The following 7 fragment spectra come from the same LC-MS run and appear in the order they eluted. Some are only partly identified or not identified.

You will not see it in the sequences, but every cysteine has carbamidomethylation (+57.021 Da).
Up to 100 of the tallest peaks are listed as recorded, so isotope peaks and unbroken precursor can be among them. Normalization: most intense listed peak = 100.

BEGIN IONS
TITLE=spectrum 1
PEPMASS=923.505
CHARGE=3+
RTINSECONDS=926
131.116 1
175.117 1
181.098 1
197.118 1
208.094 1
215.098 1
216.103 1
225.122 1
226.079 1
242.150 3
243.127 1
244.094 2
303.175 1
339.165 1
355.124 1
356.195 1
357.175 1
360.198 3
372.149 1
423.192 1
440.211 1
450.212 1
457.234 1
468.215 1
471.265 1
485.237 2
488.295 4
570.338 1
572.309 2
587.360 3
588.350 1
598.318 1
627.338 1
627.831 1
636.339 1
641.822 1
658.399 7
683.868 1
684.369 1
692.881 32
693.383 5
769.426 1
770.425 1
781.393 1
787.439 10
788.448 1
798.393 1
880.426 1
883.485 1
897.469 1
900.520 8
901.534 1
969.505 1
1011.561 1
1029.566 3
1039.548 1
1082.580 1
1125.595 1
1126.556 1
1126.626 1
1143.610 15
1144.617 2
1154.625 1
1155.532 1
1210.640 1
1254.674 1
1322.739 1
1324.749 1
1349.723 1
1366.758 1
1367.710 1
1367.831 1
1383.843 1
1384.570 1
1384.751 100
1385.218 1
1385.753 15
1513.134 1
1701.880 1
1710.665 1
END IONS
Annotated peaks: y1 +R = 175.117, y13++ = 692.881, b4 = 457.234, b6 +LG = 627.338, b13 = 1384.751, y4-H2O = 471.265, y11-NH3 = 1126.556, y13-NH3 = 1367.710, y13-H2O++ = 683.868, y13-NH3++ = 684.369, b13-H2O = 1366.758, y13++ isotope = 693.383, b13 isotope = 1385.753
Putative peptide: EEVVLGSLPLLSFKIGPVQASDNISR
Conf.: 0.60

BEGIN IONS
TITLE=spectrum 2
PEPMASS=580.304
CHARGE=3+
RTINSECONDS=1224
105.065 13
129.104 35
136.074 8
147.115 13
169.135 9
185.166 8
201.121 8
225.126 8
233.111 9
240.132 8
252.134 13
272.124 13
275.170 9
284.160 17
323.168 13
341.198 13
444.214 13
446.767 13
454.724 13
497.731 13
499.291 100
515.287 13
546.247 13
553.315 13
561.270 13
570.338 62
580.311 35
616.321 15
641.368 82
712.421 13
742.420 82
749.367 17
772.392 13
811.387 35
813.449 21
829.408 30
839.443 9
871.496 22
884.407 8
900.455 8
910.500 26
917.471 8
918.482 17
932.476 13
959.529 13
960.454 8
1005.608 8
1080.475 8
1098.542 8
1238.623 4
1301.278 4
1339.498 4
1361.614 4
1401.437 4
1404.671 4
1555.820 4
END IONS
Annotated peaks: y4 = 499.291, y5 +A = 570.338, y6 +A = 641.368, y7 +T = 742.420, y8 +A = 813.449, y9 +P = 910.500, b5 = 546.247, b8 +PVS = 829.408, b11 +PAT = 1098.542, y5-NH3 = 553.315, b8-H2O = 811.387, b9-H2O++ = 454.724, AAP internal = 240.132, SPV internal = 284.160
Putative peptide: SQDKSPVSPATAAPLNR
Conf.: 0.90
Mods: none | Calculated mass: 1737.9010 Da | Explained intensity: 52%

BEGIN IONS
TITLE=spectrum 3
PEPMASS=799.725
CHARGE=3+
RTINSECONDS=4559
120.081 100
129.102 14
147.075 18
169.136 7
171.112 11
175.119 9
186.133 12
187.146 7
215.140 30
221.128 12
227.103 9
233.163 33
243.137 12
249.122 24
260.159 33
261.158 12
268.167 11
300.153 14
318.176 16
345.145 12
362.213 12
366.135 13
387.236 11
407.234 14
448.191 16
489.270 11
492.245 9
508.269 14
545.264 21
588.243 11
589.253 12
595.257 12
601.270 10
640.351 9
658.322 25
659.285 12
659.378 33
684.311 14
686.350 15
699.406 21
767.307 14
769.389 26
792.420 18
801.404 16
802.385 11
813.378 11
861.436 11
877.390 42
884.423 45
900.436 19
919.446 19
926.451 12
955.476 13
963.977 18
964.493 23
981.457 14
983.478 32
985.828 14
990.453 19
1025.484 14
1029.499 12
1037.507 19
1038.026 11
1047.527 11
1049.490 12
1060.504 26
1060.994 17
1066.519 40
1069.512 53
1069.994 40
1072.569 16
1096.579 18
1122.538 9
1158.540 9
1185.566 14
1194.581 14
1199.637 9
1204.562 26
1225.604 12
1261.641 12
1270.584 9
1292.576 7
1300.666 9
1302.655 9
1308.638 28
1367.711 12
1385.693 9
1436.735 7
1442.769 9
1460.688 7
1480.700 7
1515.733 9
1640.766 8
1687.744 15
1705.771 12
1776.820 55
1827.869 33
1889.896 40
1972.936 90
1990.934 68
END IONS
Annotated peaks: y2 +GA = 147.075, y3 +L = 260.159, y4 +F = 407.234, y5 +T = 508.269, y12 = 1308.638, b4 = 448.191, b10 = 990.453, b11++ +V = 545.264, b12 +D = 1204.562, b16 = 1705.771, b17 +A = 1776.820, b18 +L = 1889.896, b19 +T = 1990.934, b20++ +F = 1069.512, y10-NH3 = 1047.527, b6-H2O = 588.243, b7-H2O = 659.285, b9-CH4SO = 813.378, b10-CH4SO = 926.451, b16-H2O = 1687.744, b19-H2O = 1972.936, b20-H2O++ = 1060.504, immonium F = 120.081
Putative peptide: GKM[Oxidation]DGTAAELVDERDTALTFLGA
Conf.: 0.90
Mods: oxidation on M3 | Calculated mass: 2396.1530 Da | Explained intensity: 37%

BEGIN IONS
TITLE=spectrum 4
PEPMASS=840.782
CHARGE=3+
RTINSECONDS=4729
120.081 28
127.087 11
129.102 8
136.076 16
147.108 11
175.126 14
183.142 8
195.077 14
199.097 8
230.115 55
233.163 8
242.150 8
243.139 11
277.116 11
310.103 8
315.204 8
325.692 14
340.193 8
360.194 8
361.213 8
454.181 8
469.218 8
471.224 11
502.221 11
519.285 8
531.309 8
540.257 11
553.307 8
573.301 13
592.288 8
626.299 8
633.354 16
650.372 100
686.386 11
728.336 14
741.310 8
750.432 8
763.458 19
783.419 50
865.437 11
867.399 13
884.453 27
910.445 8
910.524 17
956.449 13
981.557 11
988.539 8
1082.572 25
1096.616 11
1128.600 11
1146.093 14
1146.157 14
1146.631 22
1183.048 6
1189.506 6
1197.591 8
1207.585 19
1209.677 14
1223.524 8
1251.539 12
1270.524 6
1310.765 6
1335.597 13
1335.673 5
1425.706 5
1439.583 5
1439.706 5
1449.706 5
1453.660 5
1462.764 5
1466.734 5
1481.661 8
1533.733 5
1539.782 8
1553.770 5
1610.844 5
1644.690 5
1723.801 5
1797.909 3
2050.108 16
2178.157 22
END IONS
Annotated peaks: y5 = 650.372, y5++ = 325.692, y6 +L = 763.458, y7 +F = 910.524, y8 +A = 981.557, y10 +LD = 1209.677, y12 +DD = 1439.706, y17 = 2050.108, y18 +Q = 2178.157, b2 +TQ = 230.115, b13 = 1539.782, b14 +A = 1610.844, y5-NH3 = 633.354, a3 = 315.204, immonium F = 120.081
Putative peptide: TQIQINNRLDDLDAFLPHLQR
Conf.: 0.90
Mods: none | Calculated mass: 2519.3245 Da | Explained intensity: 33%

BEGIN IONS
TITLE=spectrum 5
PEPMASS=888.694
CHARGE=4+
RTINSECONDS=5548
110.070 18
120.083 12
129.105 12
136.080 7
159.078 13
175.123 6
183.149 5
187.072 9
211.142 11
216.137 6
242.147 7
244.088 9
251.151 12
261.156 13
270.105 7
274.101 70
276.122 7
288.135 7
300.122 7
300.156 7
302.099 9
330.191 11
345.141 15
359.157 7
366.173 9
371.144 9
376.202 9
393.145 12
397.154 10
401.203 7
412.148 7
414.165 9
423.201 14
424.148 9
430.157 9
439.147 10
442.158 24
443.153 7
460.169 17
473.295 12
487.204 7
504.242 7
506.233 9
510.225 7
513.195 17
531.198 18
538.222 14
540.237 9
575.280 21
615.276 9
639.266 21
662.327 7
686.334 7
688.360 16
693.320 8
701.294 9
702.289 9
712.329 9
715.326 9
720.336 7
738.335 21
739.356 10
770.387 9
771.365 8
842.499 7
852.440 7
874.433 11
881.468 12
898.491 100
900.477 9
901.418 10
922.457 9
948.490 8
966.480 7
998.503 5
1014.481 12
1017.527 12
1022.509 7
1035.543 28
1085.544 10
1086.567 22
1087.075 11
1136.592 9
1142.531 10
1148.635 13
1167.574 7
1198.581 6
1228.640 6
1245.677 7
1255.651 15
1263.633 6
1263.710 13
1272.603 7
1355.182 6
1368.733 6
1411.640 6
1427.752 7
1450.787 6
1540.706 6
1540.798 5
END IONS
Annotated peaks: y2 +NK = 261.156, y4 +EN = 504.242, y5 +A = 575.280, y6 +I = 688.360, y8 +PI = 898.491, y9 +H = 1035.543, y10 +L = 1148.635, y13 +NYD = 1540.798, b2 +TG = 159.078, b3 +D = 274.101, b4 +A = 345.141, b5 +D = 460.169, b6 +A = 531.198, y8-NH3 = 881.468, y9-H2O = 1017.527, y11-H2O = 1245.677, b5-H2O = 442.158, b6-H2O = 513.195, DAI internal = 300.156, DAD internal = 302.099, DAIT internal = 401.203, GEHV internal = 423.201, immonium H = 110.070
Putative peptide: TGDADAITVDGEHVYLAGLINYDLHPIIAENNK
Conf.: 0.90
Mods: none | Calculated mass: 3550.7580 Da | Explained intensity: 40%

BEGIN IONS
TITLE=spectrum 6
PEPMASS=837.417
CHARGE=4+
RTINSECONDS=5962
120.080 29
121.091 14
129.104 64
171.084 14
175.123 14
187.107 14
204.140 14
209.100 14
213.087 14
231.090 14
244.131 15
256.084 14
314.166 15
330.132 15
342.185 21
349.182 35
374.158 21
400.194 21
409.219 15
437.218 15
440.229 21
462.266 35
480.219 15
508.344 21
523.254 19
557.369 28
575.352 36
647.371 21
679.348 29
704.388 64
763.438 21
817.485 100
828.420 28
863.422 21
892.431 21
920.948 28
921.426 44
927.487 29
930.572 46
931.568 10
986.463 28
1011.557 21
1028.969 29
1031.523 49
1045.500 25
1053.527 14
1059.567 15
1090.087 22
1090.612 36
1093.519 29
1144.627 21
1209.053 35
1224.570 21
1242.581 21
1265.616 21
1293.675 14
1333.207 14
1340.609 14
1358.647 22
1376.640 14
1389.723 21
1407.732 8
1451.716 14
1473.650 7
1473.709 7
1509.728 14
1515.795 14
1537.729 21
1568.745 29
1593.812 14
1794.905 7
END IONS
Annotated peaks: y1 +R = 175.123, y3 +SS = 349.182, y4 +L = 462.266, y5 +I = 575.352, y6 +E = 704.388, y7 +I = 817.485, y8 +L = 930.572, y9 +C = 1090.612, b4 = 437.218, b14 = 1568.745, b15++ +S = 828.420, b17++ +GA = 892.431, b18++ +G = 920.948, b20++ +TD = 1028.969, b21++ +E = 1093.519, b23++ +AC = 1209.053, y10-NH3 = 1144.627, a4 = 409.219, immonium F = 120.080, y8 isotope = 931.568
Putative peptide: TPTHFDASELREAISGAGTDEACLIEILSSR
Conf.: 0.90
Mods: only the fixed ones | Calculated mass: 3345.6147 Da | Explained intensity: 40%

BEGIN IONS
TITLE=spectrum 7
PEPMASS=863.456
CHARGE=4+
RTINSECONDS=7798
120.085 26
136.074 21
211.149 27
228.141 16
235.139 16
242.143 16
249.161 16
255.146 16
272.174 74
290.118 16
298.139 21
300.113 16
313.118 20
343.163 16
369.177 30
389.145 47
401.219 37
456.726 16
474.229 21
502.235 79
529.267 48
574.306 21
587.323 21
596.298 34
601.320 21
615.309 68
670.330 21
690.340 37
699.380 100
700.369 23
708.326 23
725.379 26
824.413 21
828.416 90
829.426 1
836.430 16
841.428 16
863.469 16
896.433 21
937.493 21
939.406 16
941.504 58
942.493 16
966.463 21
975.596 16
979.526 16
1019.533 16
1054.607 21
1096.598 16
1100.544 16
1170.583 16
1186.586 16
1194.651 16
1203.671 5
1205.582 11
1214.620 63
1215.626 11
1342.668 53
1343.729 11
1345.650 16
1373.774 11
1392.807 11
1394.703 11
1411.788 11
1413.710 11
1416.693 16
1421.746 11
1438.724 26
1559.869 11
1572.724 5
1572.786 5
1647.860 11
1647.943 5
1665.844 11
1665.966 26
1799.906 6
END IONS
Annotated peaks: y2 +PR = 272.174, y3 +E = 401.219, y5 +GA = 529.267, y7 +GL = 699.380, y8 +E = 828.416, y9 +I = 941.504, y10 +L = 1054.607, y11 +C = 1214.620, y12 +Q = 1342.668, b3 +ICD = 389.145, b4 +L = 502.235, b5 +L = 615.309, b7 +PE = 841.428, b13 = 1438.724, y2-NH3 = 255.146, y15-H2O = 1647.860, a5 = 587.323, PEA internal = 298.139, NEV internal = 343.163, PEAA internal = 369.177, immonium Y = 136.074, y8 isotope = 829.426, y11 isotope = 1215.626
Putative peptide: ICDLLPEAAINEVYLAPLLQCLIEGLGAEPR
Conf.: 0.90
Mods: only the fixed ones | Calculated mass: 3449.7938 Da | Explained intensity: 51%

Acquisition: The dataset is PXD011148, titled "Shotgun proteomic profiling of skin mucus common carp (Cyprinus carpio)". The sample was taken from Cyprinus carpio. The study examines how common carp skin mucus proteins change after exposure to the ciliate parasite Ichthyophthirius multifiliis. Fish were exposed by cohabitation with naturally infected gourami, and their skin mucus was sampled at 1 and 9 days post-exposure, alongside non-exposed controls (3 fish per group). Mucus solubilized in urea/thiourea/CHAPS lysis buffer, sonicated; 1D SDS-PAGE, silver staining, in-gel trypsin digestion; nano-LC on a 25 cm PepMap C18 column, TripleTOF 5600+ with IDA library runs and SWATH quantification. Sample conditions: material: skin mucus; treatment: Ichthyophthirius multifiliis exposure by cohabitation; time: 1 day post-exposure; group: exposed 1 day. enzyme=trypsin. The measurements were made on TripleTOF 5600.